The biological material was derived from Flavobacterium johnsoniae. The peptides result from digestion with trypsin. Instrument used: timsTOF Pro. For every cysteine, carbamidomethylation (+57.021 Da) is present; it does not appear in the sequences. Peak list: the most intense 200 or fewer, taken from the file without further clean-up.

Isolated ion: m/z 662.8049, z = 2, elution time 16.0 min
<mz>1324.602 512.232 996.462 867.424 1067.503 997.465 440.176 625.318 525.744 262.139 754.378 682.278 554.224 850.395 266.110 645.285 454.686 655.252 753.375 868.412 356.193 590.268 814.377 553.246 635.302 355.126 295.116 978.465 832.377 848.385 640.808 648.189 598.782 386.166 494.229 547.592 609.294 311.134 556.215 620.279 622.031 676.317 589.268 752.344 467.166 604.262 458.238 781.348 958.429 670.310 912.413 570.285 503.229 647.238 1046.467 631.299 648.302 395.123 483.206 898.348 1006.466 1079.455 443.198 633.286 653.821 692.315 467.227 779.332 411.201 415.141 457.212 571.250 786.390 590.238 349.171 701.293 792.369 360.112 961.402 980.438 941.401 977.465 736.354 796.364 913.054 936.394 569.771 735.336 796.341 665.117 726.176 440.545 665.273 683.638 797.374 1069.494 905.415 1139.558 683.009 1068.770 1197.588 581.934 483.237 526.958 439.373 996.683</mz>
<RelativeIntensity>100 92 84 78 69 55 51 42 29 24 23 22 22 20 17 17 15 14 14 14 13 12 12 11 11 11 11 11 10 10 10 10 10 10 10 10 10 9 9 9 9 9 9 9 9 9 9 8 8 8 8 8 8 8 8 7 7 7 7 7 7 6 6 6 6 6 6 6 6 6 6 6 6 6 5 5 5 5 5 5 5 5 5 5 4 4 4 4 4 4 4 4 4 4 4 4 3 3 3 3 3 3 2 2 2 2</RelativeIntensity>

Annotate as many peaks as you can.
mz,ion
262.139,y2
349.171,y3
512.232,y4
625.318,y5
753.375,y6
867.424,y7
996.462,y8
1067.503,y9
569.771,y10²⁺
494.229,y4-H2O
736.354,y6-NH3
850.395,y7-NH3
525.744,y9-NH3²⁺
311.134,b4-H2O
440.176,b5-H2O
554.224,b6-H2O
682.278,b7-H2O
796.341,b8-NH3
958.429,b9-H2O
1324.602,p
356.193,int. NQI
386.166,int. AAEN
997.465,y8+i

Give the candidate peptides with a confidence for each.
EGAAENQIYSDK - secure, 99%

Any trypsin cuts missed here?
Count: 0.

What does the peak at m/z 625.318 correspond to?
m/z: 625.318 | Ion: y5 | Description: the last 5 residues (IYSDK), charge 1+